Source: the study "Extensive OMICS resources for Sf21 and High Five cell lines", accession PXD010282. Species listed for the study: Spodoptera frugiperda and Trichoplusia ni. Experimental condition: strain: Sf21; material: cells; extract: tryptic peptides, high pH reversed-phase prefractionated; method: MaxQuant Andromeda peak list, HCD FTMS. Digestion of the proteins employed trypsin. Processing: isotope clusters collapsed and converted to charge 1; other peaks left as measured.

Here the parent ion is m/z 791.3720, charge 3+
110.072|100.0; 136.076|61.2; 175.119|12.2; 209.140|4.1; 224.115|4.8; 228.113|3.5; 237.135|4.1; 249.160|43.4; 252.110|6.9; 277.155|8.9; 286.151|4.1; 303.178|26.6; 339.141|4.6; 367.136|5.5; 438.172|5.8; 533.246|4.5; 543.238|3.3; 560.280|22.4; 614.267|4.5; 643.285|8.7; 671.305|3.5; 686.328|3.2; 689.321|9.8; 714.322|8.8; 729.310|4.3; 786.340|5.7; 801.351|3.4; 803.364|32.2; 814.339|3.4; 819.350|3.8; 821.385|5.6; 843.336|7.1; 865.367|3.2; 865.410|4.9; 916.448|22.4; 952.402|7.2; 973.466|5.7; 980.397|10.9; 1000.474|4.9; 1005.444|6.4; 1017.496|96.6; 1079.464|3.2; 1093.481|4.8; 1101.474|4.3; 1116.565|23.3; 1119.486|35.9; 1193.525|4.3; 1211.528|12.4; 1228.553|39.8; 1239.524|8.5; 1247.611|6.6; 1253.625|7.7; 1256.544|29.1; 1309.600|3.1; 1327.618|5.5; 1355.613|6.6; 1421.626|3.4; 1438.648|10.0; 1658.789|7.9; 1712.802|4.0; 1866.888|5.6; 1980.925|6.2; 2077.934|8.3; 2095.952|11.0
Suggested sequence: YLDGGHASGFNHVTINEGAEQR
P(correct): 99%
Mods: none
Chemical formula: C101H150N32O35
Intensity explained: 87%
Bond coverage: 16 of 21
Residues the ladder does not order: Y1-L2, G9-F10, G18-E20
Assignments: 175.119 y1 +R | 303.178 y2 +Q | 560.280 y5 +GAE | 689.321 y6 +E | 803.364 y7 +N | 916.448 y8 +I | 1017.496 y9 +T | 1116.565 y10 +V | 1253.625 y11 +H | 1658.789 y15 | 865.410 y16++ +A | 1866.888 y17 +H | 1980.925 y19 +GG | 2095.952 y20 +D | 277.155 b2 +YL | 643.285 b6 | 714.322 b7 +A | 801.351 b8 +S | 1005.444 b10 +GF | 1119.486 b11 +N | 1256.544 b12 +H | 1355.613 b13 +V | 286.151 y2-NH3 | 671.305 y6-H2O | 786.340 y7-NH3 | 1000.474 y9-NH3 | 821.385 y15-NH3++ | 1712.802 y16-NH3 | 2077.934 y20-H2O | 1101.474 b11-H2O | 1239.524 b12-NH3 | 1438.648 b14-H2O | 249.160 a2 | 686.328 a7 | 1228.553 a12 | 1327.618 a13 | 209.140 internal-HV-CO | 224.115 internal-NH-CO | 237.135 internal-HV | 252.110 internal-NH | 367.136 internal-DGGH | 110.072 H immonium | 136.076 Y immonium